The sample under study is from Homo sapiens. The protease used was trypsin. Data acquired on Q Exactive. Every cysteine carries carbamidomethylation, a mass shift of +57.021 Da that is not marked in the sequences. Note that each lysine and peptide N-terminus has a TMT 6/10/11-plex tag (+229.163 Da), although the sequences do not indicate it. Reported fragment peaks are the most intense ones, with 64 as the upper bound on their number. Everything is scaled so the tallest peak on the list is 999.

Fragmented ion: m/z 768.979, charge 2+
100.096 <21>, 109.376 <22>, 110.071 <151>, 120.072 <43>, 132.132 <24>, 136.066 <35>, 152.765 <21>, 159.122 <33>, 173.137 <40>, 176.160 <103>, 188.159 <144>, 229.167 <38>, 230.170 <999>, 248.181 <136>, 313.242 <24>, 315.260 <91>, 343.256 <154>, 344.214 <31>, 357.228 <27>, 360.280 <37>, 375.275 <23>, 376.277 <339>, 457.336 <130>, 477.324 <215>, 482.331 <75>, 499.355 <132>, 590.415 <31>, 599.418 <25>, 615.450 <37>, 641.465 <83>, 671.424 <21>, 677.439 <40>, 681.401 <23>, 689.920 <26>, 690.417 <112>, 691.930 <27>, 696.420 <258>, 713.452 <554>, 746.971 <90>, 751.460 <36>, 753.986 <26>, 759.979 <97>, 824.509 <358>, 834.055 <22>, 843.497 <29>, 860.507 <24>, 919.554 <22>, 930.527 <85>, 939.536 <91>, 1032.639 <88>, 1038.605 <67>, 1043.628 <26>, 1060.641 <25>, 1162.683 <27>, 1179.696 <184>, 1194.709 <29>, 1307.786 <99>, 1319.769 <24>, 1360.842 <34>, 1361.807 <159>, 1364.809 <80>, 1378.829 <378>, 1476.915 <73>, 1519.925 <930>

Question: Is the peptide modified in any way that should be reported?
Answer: None.

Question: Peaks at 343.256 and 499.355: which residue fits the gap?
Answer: Subtraction gives 156.099, which matches the residue mass of arginine (R) (156.101).

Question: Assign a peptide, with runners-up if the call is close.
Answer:
1. IRVDFSITK (0.99)

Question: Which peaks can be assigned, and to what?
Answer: 230.170 (whole tag); 713.452 (b4); 824.509 (y5); 376.277 (y1); 696.420 (b4-NH3); 477.324 (y2); 343.256 (b1); 499.355 (b2); 759.979 (parent-H2O(2+)); 939.536 (y6); 315.260 (a1); 1032.639 (a7); 930.527 (b6-NH3); 482.331 (b2-NH3); 1038.605 (y7); 677.439 (y4); 590.415 (y3); 843.497 (b5-NH3); 1194.709 (y8); 357.228 (b4(2+)); 1060.641 (b7)

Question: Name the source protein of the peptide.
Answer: Transformer-2 protein homolog beta (TRA2B, P62995), residues 189 to 197.